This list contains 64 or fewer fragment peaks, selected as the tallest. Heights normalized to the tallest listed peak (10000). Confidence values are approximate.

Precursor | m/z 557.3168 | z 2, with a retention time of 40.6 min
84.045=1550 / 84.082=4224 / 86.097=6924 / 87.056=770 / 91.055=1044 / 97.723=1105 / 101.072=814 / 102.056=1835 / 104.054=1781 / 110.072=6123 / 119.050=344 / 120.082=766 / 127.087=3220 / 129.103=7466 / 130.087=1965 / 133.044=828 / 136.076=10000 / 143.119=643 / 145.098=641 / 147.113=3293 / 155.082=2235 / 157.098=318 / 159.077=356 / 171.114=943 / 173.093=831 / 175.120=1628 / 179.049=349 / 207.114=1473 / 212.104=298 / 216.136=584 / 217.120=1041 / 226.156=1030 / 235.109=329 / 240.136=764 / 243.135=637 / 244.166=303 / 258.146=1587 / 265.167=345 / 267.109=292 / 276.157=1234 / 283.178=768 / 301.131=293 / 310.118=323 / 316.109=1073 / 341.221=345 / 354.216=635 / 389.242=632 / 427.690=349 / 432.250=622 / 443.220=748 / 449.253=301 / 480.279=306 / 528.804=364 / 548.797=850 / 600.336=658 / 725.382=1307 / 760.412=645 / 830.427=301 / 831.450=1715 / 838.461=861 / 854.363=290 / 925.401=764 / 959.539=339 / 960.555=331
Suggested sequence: GPKAEEILEK (99%)
Modifications: none; Chemical formula: C49H84N12O17; Calculated mass: 1112.6077 Da; Mass error: +10.1 ppm; Explained intensity: 51%; Bonds covered: 7 of 9; Protein's organism: Nematostella vectensis; Observed mass: 1112.619 Da; Order taken from the database: E5-I7
Fragment assignments:
  84.045 imm(E-H2O)
  84.082 imm(K-NH3)
  86.097 imm(L/I)
  102.056 imm(E)
  127.087 a2+
  129.103 y1-H2O+
  130.087 y1-NH3+
  147.113 y1+
  155.082 b2+
  258.146 y2-H2O+
  265.167 b3-H2O+
  276.157 y2+
  283.178 b3+
  354.216 b4+
  389.242 y3+
  480.279 y8++
  528.804 y9++
  548.797 precursor-NH3++
  725.382 b7+
  760.412 y6+
  831.450 y7+
  838.461 b8+
  959.539 y8+

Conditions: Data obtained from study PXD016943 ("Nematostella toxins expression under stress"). This one is from Nematostella vectensis. Experimental condition: material: whole polyps (3 females pooled); strain: North Carolina population; treatment: control (20 °C, normal conditions). Protease for the digest: trypsin. Instrument: Q Exactive, HCD.